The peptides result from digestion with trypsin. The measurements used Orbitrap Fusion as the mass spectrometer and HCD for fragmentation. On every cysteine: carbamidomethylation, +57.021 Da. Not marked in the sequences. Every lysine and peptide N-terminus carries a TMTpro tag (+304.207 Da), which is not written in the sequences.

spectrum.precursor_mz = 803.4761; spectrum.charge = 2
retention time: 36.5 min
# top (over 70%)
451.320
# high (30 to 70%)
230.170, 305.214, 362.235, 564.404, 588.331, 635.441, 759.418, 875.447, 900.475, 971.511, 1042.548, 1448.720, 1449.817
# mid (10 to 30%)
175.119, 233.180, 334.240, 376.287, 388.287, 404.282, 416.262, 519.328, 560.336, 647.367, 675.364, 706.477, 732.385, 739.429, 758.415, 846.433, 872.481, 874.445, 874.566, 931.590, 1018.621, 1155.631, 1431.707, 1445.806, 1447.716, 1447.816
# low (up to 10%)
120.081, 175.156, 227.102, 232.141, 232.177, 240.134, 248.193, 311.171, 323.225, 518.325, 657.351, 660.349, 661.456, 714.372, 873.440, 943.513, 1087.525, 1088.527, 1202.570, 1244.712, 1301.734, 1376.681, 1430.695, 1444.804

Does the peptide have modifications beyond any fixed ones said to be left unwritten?
No reportable modification.

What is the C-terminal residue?
K = lysine.

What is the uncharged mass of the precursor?
Evaluating 2 × (m/z − 1.00728) gives 1604.938 Da.

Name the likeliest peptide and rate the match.
GPESGPAAALK
Estimated probability: 99%
Lower-ranked matches: nothing close

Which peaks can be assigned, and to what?
227.102 -> internal-PE | 240.134 -> internal-PAA | 305.214 -> cleaved tag | 311.171 -> internal-PAAA | 334.240 -> a(1) | 362.235 -> b(1) | 451.320 -> y(1) | 560.336 -> a(3) | 564.404 -> y(2) | 588.331 -> b(3) | 635.441 -> y(3) | 647.367 -> a(4) | 657.351 -> b(4)-18 | 675.364 -> b(4) | 706.477 -> y(4) | 714.372 -> b(5)-18 | 732.385 -> b(5) | 872.481 -> a(7) | 874.566 -> y(6) | 900.475 -> b(7) | 931.590 -> y(7) | 943.513 -> a(8) | 971.511 -> b(8) | 1018.621 -> y(8) | 1042.548 -> b(9) | 1155.631 -> b(10) | 1244.712 -> y(10)

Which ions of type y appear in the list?
y1, y2, y3, y4, y6, y7, y8 and y10.

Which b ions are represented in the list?
b1, b3, b4, b5, b7, b8, b9 and b10.

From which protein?
SH3 and multiple ankyrin repeat domains protein 2 (Shank2, Q9QX74), residues 806 to 816 (other genes whose proteins hold it: 1).

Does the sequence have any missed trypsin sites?
There are none.